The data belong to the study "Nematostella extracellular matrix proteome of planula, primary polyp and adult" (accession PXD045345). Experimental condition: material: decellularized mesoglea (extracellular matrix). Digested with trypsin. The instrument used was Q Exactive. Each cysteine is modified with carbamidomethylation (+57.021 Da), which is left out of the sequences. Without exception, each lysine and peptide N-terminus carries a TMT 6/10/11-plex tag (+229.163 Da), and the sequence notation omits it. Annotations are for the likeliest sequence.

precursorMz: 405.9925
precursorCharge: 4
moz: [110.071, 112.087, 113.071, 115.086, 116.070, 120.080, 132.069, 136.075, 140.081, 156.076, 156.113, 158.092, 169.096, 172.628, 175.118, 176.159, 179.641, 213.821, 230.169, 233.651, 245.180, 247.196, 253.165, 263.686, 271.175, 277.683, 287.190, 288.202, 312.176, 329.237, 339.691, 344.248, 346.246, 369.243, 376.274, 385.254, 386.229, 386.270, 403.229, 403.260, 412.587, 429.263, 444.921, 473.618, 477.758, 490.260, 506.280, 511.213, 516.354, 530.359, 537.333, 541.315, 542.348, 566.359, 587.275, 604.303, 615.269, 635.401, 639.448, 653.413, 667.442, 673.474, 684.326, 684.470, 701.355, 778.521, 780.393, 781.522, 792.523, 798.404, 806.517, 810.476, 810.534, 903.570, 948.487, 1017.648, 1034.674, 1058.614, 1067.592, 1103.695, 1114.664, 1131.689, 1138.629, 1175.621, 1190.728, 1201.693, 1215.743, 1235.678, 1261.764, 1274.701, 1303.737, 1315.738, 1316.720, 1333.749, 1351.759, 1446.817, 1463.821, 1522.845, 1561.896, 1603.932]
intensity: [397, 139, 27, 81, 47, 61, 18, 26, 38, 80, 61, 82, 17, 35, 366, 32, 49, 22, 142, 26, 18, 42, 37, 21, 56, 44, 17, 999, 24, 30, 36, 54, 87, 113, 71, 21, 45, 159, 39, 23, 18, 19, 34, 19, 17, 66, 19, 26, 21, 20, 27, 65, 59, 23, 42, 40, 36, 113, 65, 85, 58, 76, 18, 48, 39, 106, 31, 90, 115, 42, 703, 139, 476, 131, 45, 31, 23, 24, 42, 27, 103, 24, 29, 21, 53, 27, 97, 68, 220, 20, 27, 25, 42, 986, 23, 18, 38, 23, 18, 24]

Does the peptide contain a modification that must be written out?
No, there is none to report.

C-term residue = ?
Arginine, i.e. R.

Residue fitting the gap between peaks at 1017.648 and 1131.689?
Gap 114.041: asparagine (N), residue mass 114.043.

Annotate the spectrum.
| m/z | ion |
|---|---|
| 175.12 | y1 +R |
| 288.20 | y2 +L |
| 403.23 | y3 +D |
| 490.26 | y4 +S |
| 604.30 | y5 +N |
| 701.36 | y6 +P |
| 798.40 | y7 +P |
| 477.76 | y8++ +R |
| 1067.59 | y9 +I |
| 1138.63 | y10 +A |
| 1235.68 | y11 +P |
| 386.27 | b1 +R |
| 277.68 | b3++ +PA |
| 667.44 | b4 +I |
| 1017.65 | b7 +RPP |
| 1131.69 | b8 +N |
| 1333.75 | b10 +SD |
| 158.09 | y1-NH3 |
| 271.18 | y2-NH3 |
| 587.28 | y5-NH3 |
| 684.33 | y6-NH3 |
| 780.39 | y7-H2O |
| 233.65 | b2-NH3++ |
| 537.33 | b3-NH3 |
| 806.52 | b5-NH3 |
| 903.57 | b6-NH3 |
| 1114.66 | b8-NH3 |
| 1201.69 | b9-NH3 |
| 1315.74 | b10-H2O |
| 1316.72 | b10-NH3 |
| 639.45 | a4 |
| 1103.70 | a8 |
| 169.10 | int. PA |
| 511.21 | int. PPNSD |
| 112.09 | immonium R-NH3 |
| 230.17 | cleaved tag |

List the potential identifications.
RPAIRPPNSDLR
Probability correct: 99%

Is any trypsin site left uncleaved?
Missed sites: 0.

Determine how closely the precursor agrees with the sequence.
Calculated m/z: 405.9928; error: -0.8 ppm.

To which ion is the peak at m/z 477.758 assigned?
m/z 477.758 is assigned as y8++, that is, the last 8 residues (RPPNSDLR), charge 2+.